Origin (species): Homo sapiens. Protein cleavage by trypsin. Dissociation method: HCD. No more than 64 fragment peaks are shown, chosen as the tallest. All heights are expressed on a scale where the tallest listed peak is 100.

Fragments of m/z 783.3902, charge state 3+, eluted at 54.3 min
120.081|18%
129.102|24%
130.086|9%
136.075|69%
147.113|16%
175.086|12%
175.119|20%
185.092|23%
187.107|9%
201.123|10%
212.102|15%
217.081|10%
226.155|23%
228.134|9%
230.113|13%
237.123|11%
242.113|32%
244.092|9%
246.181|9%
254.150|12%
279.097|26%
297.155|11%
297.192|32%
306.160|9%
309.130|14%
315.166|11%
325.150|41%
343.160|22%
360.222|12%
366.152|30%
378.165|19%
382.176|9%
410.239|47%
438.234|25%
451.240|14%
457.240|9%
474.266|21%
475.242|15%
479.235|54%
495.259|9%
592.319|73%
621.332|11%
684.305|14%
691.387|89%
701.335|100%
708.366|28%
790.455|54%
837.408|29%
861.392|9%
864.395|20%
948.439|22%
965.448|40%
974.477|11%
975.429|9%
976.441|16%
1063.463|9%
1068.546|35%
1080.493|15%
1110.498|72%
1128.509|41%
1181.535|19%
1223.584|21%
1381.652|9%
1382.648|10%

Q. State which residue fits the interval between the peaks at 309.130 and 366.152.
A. The separation is 57.022, consistent with glycine (G) at residue mass 57.021.

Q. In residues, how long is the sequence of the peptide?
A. Its length is 21 residues.

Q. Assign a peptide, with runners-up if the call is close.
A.
* [Carbamyl]-GAHGIIVVYDVTDQESFNNVK (confident)

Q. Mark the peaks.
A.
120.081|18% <imm F>
129.102|24% <y1-H2O>
130.086|9% <y1-NH3>
136.075|69% <imm Y>
147.113|16% <y1>
175.086|12% <unassigned>
175.119|20% <unassigned>
185.092|23% <unassigned>
187.107|9% <unassigned>
201.123|10% <int VT>
212.102|15% <unassigned>
217.081|10% <int TD>
226.155|23% <unassigned>
228.134|9% <unassigned>
230.113|13% <unassigned>
237.123|11% <unassigned>
242.113|32% <unassigned>
244.092|9% <int DQ>
246.181|9% <y2>
254.150|12% <unassigned>
279.097|26% <int YD>
297.155|11% <unassigned>
297.192|32% <unassigned>
306.160|9% <unassigned>
309.130|14% <b3>
315.166|11% <unassigned>
325.150|41% <unassigned>
343.160|22% <unassigned>
360.222|12% <y3>
366.152|30% <b4>
378.165|19% <int VYD>
382.176|9% <unassigned>
410.239|47% <unassigned>
438.234|25% <unassigned>
451.240|14% <a5>
457.240|9% <y4-NH3>
474.266|21% <y4>
475.242|15% <unassigned>
479.235|54% <b5>
495.259|9% <unassigned>
592.319|73% <b6>
621.332|11% <y5>
684.305|14% <unassigned>
691.387|89% <b7>
701.335|100% <unassigned>
708.366|28% <y6>
790.455|54% <b8>
837.408|29% <y7>
861.392|9% <unassigned>
864.395|20% <unassigned>
948.439|22% <y8-NH3>
965.448|40% <unassigned>
974.477|11% <unassigned>
975.429|9% <unassigned>
976.441|16% <unassigned>
1063.463|9% <y9-NH3>
1068.546|35% <b10>
1080.493|15% <y9>
1110.498|72% <unassigned>
1128.509|41% <unassigned>
1181.535|19% <y10>
1223.584|21% <unassigned>
1381.652|9% <unassigned>
1382.648|10% <unassigned>

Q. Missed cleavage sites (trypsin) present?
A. Missed sites: 0.